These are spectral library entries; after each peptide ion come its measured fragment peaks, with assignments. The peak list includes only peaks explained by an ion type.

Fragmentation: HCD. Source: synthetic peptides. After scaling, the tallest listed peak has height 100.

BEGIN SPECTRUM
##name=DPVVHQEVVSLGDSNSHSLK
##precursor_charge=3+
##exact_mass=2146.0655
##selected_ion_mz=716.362
       MZ INTENSITY annotation
-----------------------------
  110.071         7 immonium H
  129.102         4    y1-H2O
  130.086         4    y1-NH3
  147.113         8        y1
  173.129        16 internal-SL-CO
  185.092         9        a2
  201.123         7 internal-SL
  213.087         9        b2
  266.124         5 internal-HQ
  312.156        20        b3
  347.229        10        y3
  386.702         6      y7^2
  395.167         5 internal-HQE
  403.196        28      b7^2
  411.223         6        b4
  444.215         6      y8^2
  452.730        22      b8^2
  472.725        13      y9^2
  484.288         8        y4
  494.236        13 internal-VHQE
  502.265         7      b9^2
  529.268        12     y10^2
  536.774        10 b10-H2O^2
  545.779         7     b10^2
  548.282        11        b5
  571.320         8        y5
  572.782        11     y11^2
  676.341         9        b6
  678.023         5     y19^3
  685.366         7        y6
  690.357         8 internal-PVVHQE
  772.395        24        y7
  805.384        41        b7
  868.933        12     y16^2
  876.454         4        a8
  887.423        25        y8
  904.453        51        b8
  918.468         5     y17^2
  926.433        10    y9-H2O
  944.443       100        y9
 1003.522        16        b9
 1057.526        19       y10
 1072.542        22   b10-H2O
 1090.552        12       b10
 1126.544         4   y11-H2O
 1144.560        39       y11
 1243.628         9       y12
END SPECTRUM
Assignment confidence: high

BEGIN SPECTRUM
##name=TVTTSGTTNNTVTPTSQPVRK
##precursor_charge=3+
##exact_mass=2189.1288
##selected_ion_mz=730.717
       MZ INTENSITY annotation
-----------------------------
  129.102         3    y1-H2O
  130.086         3    y1-NH3
  173.128       100        a2
  175.107         6 internal-TT-CO
  185.092         7 internal-TT-H2O
  201.123        36        b2
  203.103         6 internal-TT
  216.098         2 internal-TN
  284.159         4    b3-H2O
  302.171         7        b3
  303.214         3        y2
  330.141         2 internal-TNN
  385.211         3    b4-H2O
  431.189         2 internal-TTNN
  456.767         9      y8^2
  499.335        19        y4
  507.291         6      y9^2
  714.429         6        y6
  721.397         4     y13^2
  771.917         4     y14^2
  815.479         4        y7
  822.445         3     y15^2
  850.950         9     y16^2
  885.468         6 y17-H2O^2
  885.957         5 y17-NH3^2
  894.468        15     y17^2
  912.526        62        y8
  936.481         3 y18-NH3^2
  944.991         8     y18^2
  959.440         3   b10-H2O
  986.505         4 y19-H2O^2
  987.006         7 y19-NH3^2
  995.517        21     y19^2
 1013.573        40        y9
 1060.484         2   b11-H2O
 1112.642        14       y10
 1213.693         8       y11
 1327.731         5       y12
 1441.776         4       y13
 1542.821         2       y14
END SPECTRUM
Assignment confidence: high

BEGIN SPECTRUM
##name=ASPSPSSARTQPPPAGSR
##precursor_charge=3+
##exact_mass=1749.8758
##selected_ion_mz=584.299
       MZ INTENSITY annotation
-----------------------------
  131.082         3        a2
  157.097        10 internal-SP-CO
  159.076         3        b2
  167.081         2 internal-SP-H2O
  185.092        14 internal-SP
  226.119         1 internal-QP
  292.660         1      y6^2
  341.187         5      y7^2
  487.261         3        y5
  499.259         2     y15^3
  531.610         8     y16^3
  569.310         2     y11^2
  612.826         7     y12^2
  656.341        15     y13^2
  681.367         6        y7
  695.863         3 y14-H2O^2
  696.359         4 y14-NH3^2
  704.868       100     y14^2
  739.379         3 y15-H2O^2
  748.384        33     y15^2
  787.904         2 y16-H2O^2
  788.406         2 y16-H2O^2+i
  796.910        27     y16^2
END SPECTRUM
Assignment confidence: high

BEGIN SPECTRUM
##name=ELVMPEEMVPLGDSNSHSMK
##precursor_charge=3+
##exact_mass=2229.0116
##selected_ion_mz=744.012
       MZ INTENSITY annotation
-----------------------------
  129.102         2    y1-H2O
  147.113         2        y1
  197.129         5 internal-VP
  199.108         3 internal-PE-CO
  215.139        28        a2
  225.123         7    b2-H2O
  227.102         8 internal-PE
  243.134        42        b2
  261.090         3 internal-EM
  324.191        30    b3-H2O
  342.202        36        b3
  356.145        18 internal-PEE
  360.158         3 internal-EMV
  365.186         3        y3
  445.249         2        a4
  473.242         4        b4
  487.185        28 internal-MPEE
  586.253        35 internal-PEEMV
  586.772        28     y11^2
  630.278        12     y17^3
  636.307         4     y12^2
  766.344         5     y14^2
  790.353         6        y7
  830.873         3     y15^2
  870.396         4 y16-H2O^2
  879.395        80     y16^2
  905.376         3        y8
  944.915        20     y17^2
  959.419         6        b8
  962.397        16        y9
  994.445         6     y18^2
 1075.484         5       y10
 1154.518         4   y11-H2O
 1172.536       100       y11
 1271.606         7       y12
 1402.645         3       y13
END SPECTRUM
Assignment confidence: high

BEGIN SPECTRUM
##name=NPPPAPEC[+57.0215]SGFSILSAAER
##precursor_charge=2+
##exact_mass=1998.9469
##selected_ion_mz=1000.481
       MZ INTENSITY annotation
-----------------------------
  175.119         1        y1
  184.108         8        a2
  212.103         4        b2
  266.150         4 internal-PPA
  291.145         2    b3-H2O
  292.128         3    b3-NH3
  309.155         5        b3
  363.203         2 internal-PPPA
  460.218         2    b5-NH3
  477.245         3        b5
  533.268         2        y5
  646.351         2        y6
  762.361         5     y14^2
  797.880         1     y15^2
  846.407         5     y16^2
  885.929         2 y17-H2O^2
  894.932       100     y17^2
  943.460        35     y18^2
  991.477         3 precursor-H2O^2
  991.971         6 precursor-NH3^2
 1050.561         1       y10
 1137.591         1       y11
 1297.620         2       y12
 1523.717        11       y14
 1594.757         2       y15
 1691.805         7       y16
 1788.864        10       y17
END SPECTRUM
Assignment confidence: high

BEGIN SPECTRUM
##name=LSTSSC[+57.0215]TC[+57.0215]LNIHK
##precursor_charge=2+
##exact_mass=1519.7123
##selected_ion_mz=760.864
       MZ INTENSITY annotation
-----------------------------
  147.112        29        y1
  173.128        15        a2
  201.123        28        b2
  266.161        12    y2-H2O
  284.159        27    b3-H2O
  284.172        37        y2
  371.192        21    b4-H2O
  397.254        15        y3
  511.299        31        y4
  566.766        16      y9^2
  610.281        30     y10^2
  610.784        42   y10^2+i
  624.382        18        y5
  651.801        37 y11-H2O^2
  660.805       100     y11^2
  704.323        77     y12^2
  751.863        55 precursor-H2O^2
  752.361        95 precursor-H2O^2+i
  784.412        31        y6
  885.462        33        y7
 1045.490        38        y8
 1132.520        59        y9
 1219.549        60       y10
 1320.601        26       y11
 1374.604        15       b12
END SPECTRUM
Assignment confidence: high